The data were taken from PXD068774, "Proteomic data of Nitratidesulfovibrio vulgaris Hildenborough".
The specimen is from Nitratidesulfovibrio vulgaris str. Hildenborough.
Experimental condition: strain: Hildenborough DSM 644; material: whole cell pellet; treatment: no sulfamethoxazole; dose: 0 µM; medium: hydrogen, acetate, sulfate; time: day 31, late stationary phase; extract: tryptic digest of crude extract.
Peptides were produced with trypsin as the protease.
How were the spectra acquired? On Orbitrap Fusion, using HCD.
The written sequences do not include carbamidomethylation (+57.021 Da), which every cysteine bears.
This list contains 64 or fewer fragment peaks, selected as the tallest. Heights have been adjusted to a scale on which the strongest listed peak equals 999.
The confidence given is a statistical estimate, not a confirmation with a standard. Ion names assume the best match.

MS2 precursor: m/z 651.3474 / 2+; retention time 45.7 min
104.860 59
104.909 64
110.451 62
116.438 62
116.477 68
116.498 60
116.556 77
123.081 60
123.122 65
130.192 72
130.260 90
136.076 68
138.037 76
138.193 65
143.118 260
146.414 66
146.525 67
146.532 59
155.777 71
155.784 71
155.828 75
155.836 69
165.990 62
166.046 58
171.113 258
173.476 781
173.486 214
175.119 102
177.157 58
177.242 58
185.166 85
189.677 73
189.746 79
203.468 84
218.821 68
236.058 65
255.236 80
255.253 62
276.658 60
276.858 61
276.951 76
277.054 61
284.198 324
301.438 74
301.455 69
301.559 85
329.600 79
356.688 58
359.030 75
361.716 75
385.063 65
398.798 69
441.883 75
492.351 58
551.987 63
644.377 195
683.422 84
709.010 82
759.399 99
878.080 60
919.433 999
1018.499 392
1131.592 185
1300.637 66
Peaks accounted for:
143.12	a2+
171.11	b2+
175.12	y1+
284.20	b3+
644.38	y5+
759.40	y6+
919.43	y7+
1018.50	y8+
1131.59	y9+
ID: AVLVCDEQVIR [99%]
PTMs: only the fixed ones
Formula: C55H96N16O18S
Precursor error: -0.5 ppm
Share of listed intensity explained: 38%
Organism: Nitratidesulfovibrio vulgaris
Measured neutral mass: 1300.680 Da